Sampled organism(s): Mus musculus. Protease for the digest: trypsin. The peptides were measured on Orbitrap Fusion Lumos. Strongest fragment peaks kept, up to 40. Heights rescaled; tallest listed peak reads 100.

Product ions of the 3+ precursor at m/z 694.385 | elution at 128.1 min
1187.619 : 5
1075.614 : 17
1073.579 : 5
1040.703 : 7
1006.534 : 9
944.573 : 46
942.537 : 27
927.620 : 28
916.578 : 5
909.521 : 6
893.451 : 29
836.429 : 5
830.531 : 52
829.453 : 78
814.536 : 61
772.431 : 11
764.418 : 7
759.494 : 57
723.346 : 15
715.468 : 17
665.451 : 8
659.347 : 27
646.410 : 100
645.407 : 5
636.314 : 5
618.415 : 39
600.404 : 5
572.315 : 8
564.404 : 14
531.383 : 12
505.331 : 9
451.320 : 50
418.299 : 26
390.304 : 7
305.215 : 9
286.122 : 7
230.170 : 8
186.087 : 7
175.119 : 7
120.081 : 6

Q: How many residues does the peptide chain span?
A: The peptide is 16 residues long.

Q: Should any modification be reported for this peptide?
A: Yes, a TMTpro tag on the N-terminus and oxidation on M15.

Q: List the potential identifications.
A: [TMTpro]-ILDIANMLGLSNTVM[Oxidation]R (prob. 99%)

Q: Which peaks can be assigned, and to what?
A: 646.410 = b3, 829.453 = y8-CH4SO, 759.494 = b4, 830.531 = b5, 944.573 = b6, 618.415 = a3, 893.451 = y8, 659.347 = y6-CH4SO, 942.537 = y9-CH4SO, 418.299 = b1, 1075.614 = b7, 723.346 = y6, 531.383 = b2, 772.431 = y7-CH4SO, 305.215 = intact tag, 1006.534 = y9, 572.315 = y5-CH4SO, 175.119 = y1, 390.304 = a1, 186.087 = internal-AN, 636.314 = y5, 1073.579 = y10-CH4SO, 836.429 = y7, 1187.619 = y11-CH4SO, 916.578 = a6
Likely interfering peptide: [TMTpro]-ISLPVILMDETLK[TMTpro] [z=3] - 451.320 = y1, 505.331 = b2, 564.404 = y2, 665.451 = y3, 715.468 = b4, 814.536 = b5, 909.521 = y5, 927.620 = b6, 1040.703 = b7